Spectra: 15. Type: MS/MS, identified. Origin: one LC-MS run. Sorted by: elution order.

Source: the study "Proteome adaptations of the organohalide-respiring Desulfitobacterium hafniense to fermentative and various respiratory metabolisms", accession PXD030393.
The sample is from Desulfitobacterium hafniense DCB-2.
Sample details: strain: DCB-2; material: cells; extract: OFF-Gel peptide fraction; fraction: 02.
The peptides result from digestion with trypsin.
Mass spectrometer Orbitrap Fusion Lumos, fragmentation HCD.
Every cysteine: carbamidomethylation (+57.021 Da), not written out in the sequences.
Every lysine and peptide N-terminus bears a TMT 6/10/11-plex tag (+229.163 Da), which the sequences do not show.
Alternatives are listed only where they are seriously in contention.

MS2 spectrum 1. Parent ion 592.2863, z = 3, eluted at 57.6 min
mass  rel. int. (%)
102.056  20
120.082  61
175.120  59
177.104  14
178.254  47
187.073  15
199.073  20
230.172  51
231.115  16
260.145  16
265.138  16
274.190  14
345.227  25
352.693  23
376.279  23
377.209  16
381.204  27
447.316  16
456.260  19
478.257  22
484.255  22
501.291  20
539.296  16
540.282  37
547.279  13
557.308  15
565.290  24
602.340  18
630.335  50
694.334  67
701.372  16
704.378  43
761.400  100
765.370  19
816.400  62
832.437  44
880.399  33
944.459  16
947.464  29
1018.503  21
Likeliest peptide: M[+15.9949]TSEADAGFM[+15.9949]QAVR, confident, 99%
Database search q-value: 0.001
Species: Desulfitobacterium hafniense
Peak assignments:
imm. E 102.056
imm. F 120.082
y1 175.120
tag ion 230.172
y2 274.190
y3 345.227
b1 377.209
y4-NH3 456.260
b2 478.257
b3-CH4SO 501.291
b3-H2O 547.279
b3 565.290
b4-CH4SO 630.335
b4 694.334
b5-CH4SO 701.372
b5 765.370
b6-CH4SO 816.400
b6 880.399
b8-CH4SO 944.459

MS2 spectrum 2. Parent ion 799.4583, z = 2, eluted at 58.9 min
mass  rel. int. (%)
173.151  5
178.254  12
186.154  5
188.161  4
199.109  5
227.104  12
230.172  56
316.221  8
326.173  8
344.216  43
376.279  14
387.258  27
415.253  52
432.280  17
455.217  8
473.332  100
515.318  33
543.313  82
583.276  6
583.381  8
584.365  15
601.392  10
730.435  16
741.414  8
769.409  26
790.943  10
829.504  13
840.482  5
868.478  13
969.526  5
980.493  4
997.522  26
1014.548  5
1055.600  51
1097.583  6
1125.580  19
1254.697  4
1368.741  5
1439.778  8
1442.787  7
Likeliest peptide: NAQPEVEQPK, confident, 99%
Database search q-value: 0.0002
Species: Desulfitobacterium hafniense
Peak assignments:
int(PE-CO) 199.109
int(PE) 227.104
tag ion 230.172
a1 316.221
int(PEV) 326.173
b1 344.216
y1 376.279
a2 387.258
b2 415.253
int(PEVE) 455.217
y2 473.332
a3 515.318
b3 543.313
int(PEVEQ) 583.276
y3-H2O 583.381
y3-NH3 584.365
y3 601.392
y4 730.435
a5 741.414
b5 769.409
parent-NH3^2 790.943
y5 829.504
a6 840.482
b6 868.478
a7 969.526
b7-NH3 980.493
b7 997.522
y7 1055.600
a8 1097.583
b8 1125.580
y9 1254.697

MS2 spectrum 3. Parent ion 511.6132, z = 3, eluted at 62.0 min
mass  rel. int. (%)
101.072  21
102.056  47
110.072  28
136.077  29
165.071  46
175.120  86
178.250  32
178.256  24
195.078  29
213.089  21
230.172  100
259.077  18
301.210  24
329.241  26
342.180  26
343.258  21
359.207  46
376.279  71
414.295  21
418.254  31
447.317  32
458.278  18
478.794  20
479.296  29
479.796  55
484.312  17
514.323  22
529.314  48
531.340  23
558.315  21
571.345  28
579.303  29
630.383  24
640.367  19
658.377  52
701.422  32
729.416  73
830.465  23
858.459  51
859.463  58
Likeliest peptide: STLTNEEAVPSR, confident, 99%
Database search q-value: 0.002
Species: Desulfitobacterium hafniense
Peak assignments:
imm. E 102.056
y1 175.120
tag ion 230.172
y3-NH3 342.180
y3 359.207
b2 418.254
y4 458.278
y5 529.314
b3 531.340

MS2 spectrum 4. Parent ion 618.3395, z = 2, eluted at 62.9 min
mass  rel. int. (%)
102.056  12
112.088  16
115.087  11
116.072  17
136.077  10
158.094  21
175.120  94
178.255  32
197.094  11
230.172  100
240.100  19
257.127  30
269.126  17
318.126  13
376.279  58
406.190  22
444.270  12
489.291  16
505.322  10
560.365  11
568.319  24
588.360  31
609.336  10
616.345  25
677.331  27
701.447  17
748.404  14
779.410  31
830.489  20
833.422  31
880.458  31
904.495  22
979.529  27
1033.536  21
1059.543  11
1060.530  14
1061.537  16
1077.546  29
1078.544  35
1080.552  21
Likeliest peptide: GTTVLEACR, confident, 99%
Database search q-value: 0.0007
Species: Desulfitobacterium hafniense
Peak assignments:
imm. E 102.056
imm. R-NH3 112.088
y1-NH3 158.094
y1 175.120
tag ion 230.172
y2-NH3 318.126
y3 406.190
b3 489.291
a4 560.365
b4 588.360
parent-H2O^2 609.336
b5 701.447
b6 830.489

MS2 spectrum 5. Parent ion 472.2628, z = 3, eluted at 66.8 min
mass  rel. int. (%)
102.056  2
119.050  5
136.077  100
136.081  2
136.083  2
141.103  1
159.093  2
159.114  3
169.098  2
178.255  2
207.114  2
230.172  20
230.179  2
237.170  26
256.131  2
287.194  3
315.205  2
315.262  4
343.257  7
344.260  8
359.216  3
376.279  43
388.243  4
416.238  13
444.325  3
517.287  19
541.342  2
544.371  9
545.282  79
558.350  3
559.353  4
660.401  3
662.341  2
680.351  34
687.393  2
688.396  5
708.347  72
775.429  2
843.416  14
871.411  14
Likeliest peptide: GEEYYAPK, confident, 99%
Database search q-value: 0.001
Species: Desulfitobacterium hafniense
Peak assignments:
imm. E 102.056
imm. Y 136.077
int(AP-CO) 141.103
int(AP) 169.098
tag ion 230.172
y2^2 237.170
b1 287.194
y1 376.279
a2 388.243
b2 416.238
a3 517.287
y3 544.371
b3 545.282
a4 680.351
b4 708.347
a5 843.416
b5 871.411

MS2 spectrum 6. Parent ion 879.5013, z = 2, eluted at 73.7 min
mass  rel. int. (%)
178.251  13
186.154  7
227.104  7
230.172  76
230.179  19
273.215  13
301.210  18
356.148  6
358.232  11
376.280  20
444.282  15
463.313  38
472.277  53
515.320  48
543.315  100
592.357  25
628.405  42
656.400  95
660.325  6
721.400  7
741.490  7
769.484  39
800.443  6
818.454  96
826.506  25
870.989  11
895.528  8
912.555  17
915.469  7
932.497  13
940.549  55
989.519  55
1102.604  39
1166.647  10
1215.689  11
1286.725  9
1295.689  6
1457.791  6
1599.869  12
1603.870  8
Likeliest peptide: AGNAIIGNPEESK, confident, 99%
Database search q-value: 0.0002
Species: Desulfitobacterium hafniense
Peak assignments:
int(PE) 227.104
tag ion 230.172
a1 273.215
b1 301.210
int(PEE) 356.148
b2 358.232
y1 376.280
a3 444.282
y2 463.313
b3 472.277
a4 515.320
b4 543.315
y3 592.357
a5 628.405
b5 656.400
y4 721.400
a6 741.490
b6 769.484
y5-H2O 800.443
y5 818.454
b7 826.506
parent-NH3^2 870.989
a8 912.555
y6-NH3 915.469
y6 932.497
b8 940.549
y7 989.519
y8 1102.604
b10 1166.647
y9 1215.689
y10 1286.725
b11 1295.689
y12 1457.791

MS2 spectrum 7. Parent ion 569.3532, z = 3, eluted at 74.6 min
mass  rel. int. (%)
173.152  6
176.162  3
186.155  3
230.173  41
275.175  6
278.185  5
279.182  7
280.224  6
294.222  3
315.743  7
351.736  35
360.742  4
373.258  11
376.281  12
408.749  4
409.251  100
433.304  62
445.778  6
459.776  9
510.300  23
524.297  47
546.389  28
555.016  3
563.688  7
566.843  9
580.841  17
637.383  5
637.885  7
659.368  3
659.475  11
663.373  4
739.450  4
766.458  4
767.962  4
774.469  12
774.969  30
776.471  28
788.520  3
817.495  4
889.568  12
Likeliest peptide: KDDTELLGK, confident, 99%
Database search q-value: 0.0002
Species: Desulfitobacterium hafniense
Peak assignments:
tag ion 230.173
b1^2 294.222
b2^2 351.736
y1 376.281
b3^2 409.251
y2 433.304
b4^2 459.776
b5^2 524.297
y3 546.389
b6^2 580.841
b7^2 637.383
b7^2 M+1 637.885
y4 659.475
y5 788.520
b3 817.495
y6 889.568

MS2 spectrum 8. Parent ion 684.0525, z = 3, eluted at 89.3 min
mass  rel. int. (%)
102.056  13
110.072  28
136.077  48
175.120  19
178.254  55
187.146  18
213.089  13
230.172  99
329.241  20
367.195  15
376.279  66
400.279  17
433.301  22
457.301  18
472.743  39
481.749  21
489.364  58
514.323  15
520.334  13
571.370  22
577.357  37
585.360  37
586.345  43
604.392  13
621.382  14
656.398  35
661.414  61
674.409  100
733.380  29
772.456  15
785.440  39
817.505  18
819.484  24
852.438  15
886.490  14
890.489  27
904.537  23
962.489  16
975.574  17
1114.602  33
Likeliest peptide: GLGEM[+15.9949]QTLASGVGDLK, confident, 99%
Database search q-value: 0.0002
Species: Desulfitobacterium hafniense
Peak assignments:
imm. E 102.056
tag ion 230.172
y1 376.279
b2 400.279
b3 457.301
y2 489.364
b4 586.345
y3 604.392
y4 661.414
b5 733.380
y6 817.505
y7 904.537
b7 962.489
y8 975.574

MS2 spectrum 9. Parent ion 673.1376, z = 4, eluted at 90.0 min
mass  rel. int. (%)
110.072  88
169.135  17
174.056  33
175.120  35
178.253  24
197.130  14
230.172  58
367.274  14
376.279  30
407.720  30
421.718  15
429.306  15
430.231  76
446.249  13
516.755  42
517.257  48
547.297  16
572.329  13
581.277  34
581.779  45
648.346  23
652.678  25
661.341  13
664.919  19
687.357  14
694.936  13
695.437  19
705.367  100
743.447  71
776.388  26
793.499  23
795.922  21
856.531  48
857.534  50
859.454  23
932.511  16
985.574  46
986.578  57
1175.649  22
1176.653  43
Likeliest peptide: VNEM[+15.9949]GLSEPVIQADLDKK, probable, 90%
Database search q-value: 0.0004
Species: Desulfitobacterium hafniense
Peak assignments:
tag ion 230.172
y2^2 367.274
y1 376.279
b3 572.329
y8^2 694.936
y8^2 M+1 695.437
b5 776.388

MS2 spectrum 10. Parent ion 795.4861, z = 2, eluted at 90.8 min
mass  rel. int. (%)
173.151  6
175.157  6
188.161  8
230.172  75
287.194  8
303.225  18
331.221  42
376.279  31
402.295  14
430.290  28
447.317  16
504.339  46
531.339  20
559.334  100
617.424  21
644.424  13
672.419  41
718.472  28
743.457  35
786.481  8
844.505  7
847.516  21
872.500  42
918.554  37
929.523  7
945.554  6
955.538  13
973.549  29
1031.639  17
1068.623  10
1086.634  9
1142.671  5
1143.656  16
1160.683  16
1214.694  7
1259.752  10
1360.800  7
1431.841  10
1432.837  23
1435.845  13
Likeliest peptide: TVEIAETLGAK, confident, 99%
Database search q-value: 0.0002
Species: Desulfitobacterium hafniense
Peak assignments:
tag ion 230.172
a1 303.225
b1 331.221
y1 376.279
a2 402.295
b2 430.290
y2 447.317
y3 504.339
a3 531.339
b3 559.334
y4 617.424
a4 644.424
b4 672.419
y5 718.472
b5 743.457
parent-H2O^2 786.481
a6 844.505
y6 847.516
b6 872.500
y7 918.554
a7 945.554
b7-H2O 955.538
b7 973.549
y8 1031.639
b8-H2O 1068.623
b8 1086.634
y9-H2O 1142.671
b9 1143.656
y9 1160.683
b10 1214.694
y10 1259.752

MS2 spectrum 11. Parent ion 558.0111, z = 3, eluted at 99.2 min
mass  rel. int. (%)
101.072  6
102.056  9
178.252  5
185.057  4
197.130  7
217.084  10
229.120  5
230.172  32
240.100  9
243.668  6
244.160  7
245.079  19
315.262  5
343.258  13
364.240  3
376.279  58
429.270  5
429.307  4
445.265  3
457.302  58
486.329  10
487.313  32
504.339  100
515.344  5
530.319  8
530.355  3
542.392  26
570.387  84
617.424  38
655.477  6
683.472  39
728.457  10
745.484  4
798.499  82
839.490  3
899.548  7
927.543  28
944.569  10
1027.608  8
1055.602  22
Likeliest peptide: LNLLDEQIQK, confident, 99%
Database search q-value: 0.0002
Species: Desulfitobacterium hafniense
Peak assignments:
imm. Q 101.072
imm. E 102.056
int(DE-CO) 217.084
int(LD) 229.120
tag ion 230.172
y2-NH3^2 244.160
int(DE) 245.079
a1 315.262
b1 343.258
y1 376.279
a2 429.307
b2 457.302
y2-H2O 486.329
y2-NH3 487.313
y2 504.339
a3 542.392
b3 570.387
y3 617.424
a4 655.477
b4 683.472
y4-NH3 728.457
y4 745.484
b5 798.499
a6 899.548
b6 927.543
a7 1027.608
b7 1055.602

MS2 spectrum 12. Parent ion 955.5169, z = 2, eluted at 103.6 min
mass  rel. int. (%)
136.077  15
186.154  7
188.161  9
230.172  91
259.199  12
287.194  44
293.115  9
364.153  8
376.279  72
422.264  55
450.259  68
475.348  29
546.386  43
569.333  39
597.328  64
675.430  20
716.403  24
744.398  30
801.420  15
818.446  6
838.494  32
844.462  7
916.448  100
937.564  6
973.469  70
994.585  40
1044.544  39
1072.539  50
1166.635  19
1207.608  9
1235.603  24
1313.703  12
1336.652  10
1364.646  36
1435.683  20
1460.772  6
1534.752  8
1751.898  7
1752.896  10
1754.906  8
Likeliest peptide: GYFFGDGVYEAVK, confident, 99%
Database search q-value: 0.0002
Species: Desulfitobacterium hafniense
Peak assignments:
imm. Y 136.077
tag ion 230.172
a1 259.199
b1 287.194
int(YE) 293.115
int(YEA) 364.153
y1 376.279
a2 422.264
b2 450.259
y2 475.348
y3 546.386
a3 569.333
b3 597.328
y4 675.430
a4 716.403
b4 744.398
b5 801.420
y5 838.494
b6 916.448
y6 937.564
b7 973.469
y7 994.585
a8 1044.544
b8 1072.539
y9 1166.635
a9 1207.608
b9 1235.603
y10 1313.703
a10 1336.652
b10 1364.646
b11 1435.683
y11 1460.772
b12 1534.752

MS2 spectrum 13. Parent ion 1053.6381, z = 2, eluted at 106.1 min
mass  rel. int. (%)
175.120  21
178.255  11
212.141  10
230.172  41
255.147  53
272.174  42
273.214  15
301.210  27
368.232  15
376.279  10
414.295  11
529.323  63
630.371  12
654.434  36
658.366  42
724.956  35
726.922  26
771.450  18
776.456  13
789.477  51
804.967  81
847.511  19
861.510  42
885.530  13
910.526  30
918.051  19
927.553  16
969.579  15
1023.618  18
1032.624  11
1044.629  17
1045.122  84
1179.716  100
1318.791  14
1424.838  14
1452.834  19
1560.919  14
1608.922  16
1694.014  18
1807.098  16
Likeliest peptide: ALDEIRPISVEVGILPR, confident, 99%
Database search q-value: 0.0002
Species: Desulfitobacterium hafniense
Peak assignments:
y1 175.120
tag ion 230.172
y2-NH3 255.147
y2 272.174
a1 273.214
b1 301.210
y3-NH3 368.232
b2 414.295
b3 529.323
a4 630.371
y6 654.434
b4 658.366
y13^2 724.956
b11^2 726.922
b5 771.450
b12^2 776.456
y14^2 789.477
b13^2 804.967
b14^2 861.510
b6-NH3 910.526
b15^2 918.051
b6 927.553
y9 969.579
parent-H2O^2 1044.629
parent-NH3^2 1045.122
y11 1179.716
y12-NH3 1318.791
a11 1424.838
b11 1452.834
y14-NH3 1560.919
b13 1608.922

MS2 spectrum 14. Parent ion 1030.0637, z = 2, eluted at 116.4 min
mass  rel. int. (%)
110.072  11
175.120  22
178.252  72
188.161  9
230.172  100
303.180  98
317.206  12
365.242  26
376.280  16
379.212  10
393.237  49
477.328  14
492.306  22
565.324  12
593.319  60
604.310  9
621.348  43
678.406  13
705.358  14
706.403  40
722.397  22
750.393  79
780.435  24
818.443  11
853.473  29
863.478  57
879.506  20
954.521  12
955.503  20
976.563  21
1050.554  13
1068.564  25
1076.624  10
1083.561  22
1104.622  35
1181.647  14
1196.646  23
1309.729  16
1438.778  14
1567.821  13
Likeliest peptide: YVEEIIQHLTSVDGAR, confident, 99%
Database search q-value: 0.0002
Species: Desulfitobacterium hafniense
Peak assignments:
imm. H 110.072
y1 175.120
tag ion 230.172
y3 303.180
a1 365.242
int(IQH) 379.212
b1 393.237
b2 492.306
y6 604.310
b3 621.348
y7 705.358
a4 722.397
b4 750.393
y8 818.443
b5 863.478
y9 955.503
b6 976.563
a7 1076.624
y10 1083.561
b7 1104.622
y11 1196.646
y12 1309.729
y13 1438.778
y14 1567.821
Further peaks fit a co-eluting peptide: SFEIFTNLVSSETK/2 at m/z 1030.58, with y1 376.280, y2 477.328, b3 593.319, b4 706.403, y5 780.435, b5 853.473, y6 879.506, b6 954.521, b7 1068.564, b8 1181.647

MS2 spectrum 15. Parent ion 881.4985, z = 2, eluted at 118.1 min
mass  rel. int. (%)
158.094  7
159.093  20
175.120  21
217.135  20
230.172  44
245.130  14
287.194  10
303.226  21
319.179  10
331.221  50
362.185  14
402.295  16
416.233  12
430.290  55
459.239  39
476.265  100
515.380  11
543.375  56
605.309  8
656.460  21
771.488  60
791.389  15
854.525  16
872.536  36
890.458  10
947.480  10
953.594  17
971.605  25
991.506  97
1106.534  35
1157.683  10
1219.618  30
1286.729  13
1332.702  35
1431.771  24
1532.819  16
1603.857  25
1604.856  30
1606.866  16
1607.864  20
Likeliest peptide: TVLIDTVWEPFGR, confident, 99%
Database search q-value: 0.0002
Species: Desulfitobacterium hafniense
Peak assignments:
y1-NH3 158.094
imm. W 159.093
y1 175.120
int(PF-CO) 217.135
tag ion 230.172
int(PF) 245.130
a1 303.226
b1 331.221
y3-NH3 362.185
a2 402.295
b2 430.290
y4-NH3 459.239
y4 476.265
a3 515.380
b3 543.375
y5 605.309
b4 656.460
b5 771.488
y6 791.389
b6-H2O 854.525
b6 872.536
y7 890.458
b7-H2O 953.594
b7 971.605
y8 991.506
y9 1106.534
b8 1157.683
y10 1219.618
b9 1286.729
y11 1332.702
y12 1431.771